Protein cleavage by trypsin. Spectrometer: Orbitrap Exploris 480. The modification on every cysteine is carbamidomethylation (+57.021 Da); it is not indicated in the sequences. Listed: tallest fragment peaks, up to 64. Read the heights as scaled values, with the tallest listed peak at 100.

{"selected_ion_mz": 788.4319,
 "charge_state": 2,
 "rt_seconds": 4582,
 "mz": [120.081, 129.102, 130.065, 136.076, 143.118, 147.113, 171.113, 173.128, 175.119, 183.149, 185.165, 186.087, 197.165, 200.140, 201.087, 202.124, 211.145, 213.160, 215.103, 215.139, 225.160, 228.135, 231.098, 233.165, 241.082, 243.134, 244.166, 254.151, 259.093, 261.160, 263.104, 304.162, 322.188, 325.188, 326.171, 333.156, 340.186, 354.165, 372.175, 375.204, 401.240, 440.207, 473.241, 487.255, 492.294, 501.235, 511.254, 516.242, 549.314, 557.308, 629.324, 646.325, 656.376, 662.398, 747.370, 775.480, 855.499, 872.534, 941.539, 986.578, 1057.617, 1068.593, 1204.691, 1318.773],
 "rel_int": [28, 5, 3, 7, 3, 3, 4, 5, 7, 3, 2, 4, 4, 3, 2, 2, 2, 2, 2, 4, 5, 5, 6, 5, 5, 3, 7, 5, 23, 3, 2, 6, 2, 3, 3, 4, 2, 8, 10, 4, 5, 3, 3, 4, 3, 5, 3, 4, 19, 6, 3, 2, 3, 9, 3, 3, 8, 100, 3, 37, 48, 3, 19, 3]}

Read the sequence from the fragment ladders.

A neutral mass of 1574.849 Da follows from the precursor at m/z 788.4319 with charge 2+.

y series, C-terminal residue first, counted from water plus a proton (19.018):
y1 175.119: +156.101 = R
y2 322.188: +147.069 = F
y4 492.294: +170.106 = maybe A + V, or G + L/I; order not shown
y5 549.314: +57.020 = G
y6 662.398: +113.084 = L/I
y7 775.480: +113.082 = L/I
y8 872.534: +97.054 = P
y9 986.578: +114.044 = N
y10 1057.617: +71.039 = A
y11 1204.691: +147.074 = F
Remainder from the last y ion to MH+: 371.17 = a gap that this step does not resolve

b ions, from the N-terminus, starting at a proton (1.007):
b2 259.093: +258.086 = maybe E + E
b3 372.175: +113.082 = L/I

What the steps support is [258.086]LFANPLLG[170.106]FR; they leave the rest open. Each L may be isoleucine.

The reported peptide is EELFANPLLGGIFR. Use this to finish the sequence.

EE weighs 258.085, for the gap of 258.086.
GI weighs 170.106, for the gap of 170.106.
The peptide's calculated mass is 1574.846 Da.

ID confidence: 99%
Ion assignments:
175.119	y1
322.188	y2
492.294	y4
549.314	y5
662.398	y6
775.480	y7
872.534	y8
986.578	y9
1057.617	y10
1204.691	y11
259.093	b2
372.175	b3
855.499	y8-NH3
241.082	b2-H2O
354.165	b3-H2O
501.235	b4-H2O
231.098	a2
143.118	internal LG-CO
171.113	internal LG
183.149	internal PL-CO
186.087	internal AN
211.145	internal PL
215.139	internal EL-CO
228.135	internal LGG
233.165	internal LF-CO
243.134	internal EL
261.160	internal LF
325.188	internal NPL
333.156	internal FAN
375.204	internal GGIF
120.081	Imm-F